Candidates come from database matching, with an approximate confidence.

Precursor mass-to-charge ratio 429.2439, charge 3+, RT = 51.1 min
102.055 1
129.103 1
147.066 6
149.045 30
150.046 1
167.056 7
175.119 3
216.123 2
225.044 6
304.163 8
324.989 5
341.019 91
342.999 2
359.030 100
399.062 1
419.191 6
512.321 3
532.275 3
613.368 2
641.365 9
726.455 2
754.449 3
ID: LRLEELIDER
Match confidence: 0.90
PTMs: none | Elemental formula: C55H96N16O19 | Calculated monoisotopic mass: 1284.7038 Da | Intensity explained: 13% | Bonds covered: 6 of 9 | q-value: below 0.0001 | Protein: Genetic interactor of prohibitins 3, mitochondrial (GEP3, Q08622) | Residues the ladder does not order: L1-E4
Annotation:
* 102.055 = E immonium
* 175.119 = y1
* 304.163 = y2
* 419.191 = y3
* 512.321 = b4
* 532.275 = y4
* 613.368 = a5
* 641.365 = b5
* 726.455 = a6
* 754.449 = b6

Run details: Organism(s): Saccharomyces cerevisiae. The sample: material: mitochondria; genotype: wild type; method: Orbitrap Exploris 480, DDA positive mode. Enzymatic digestion was performed using trypsin. Dissociation method: HCD.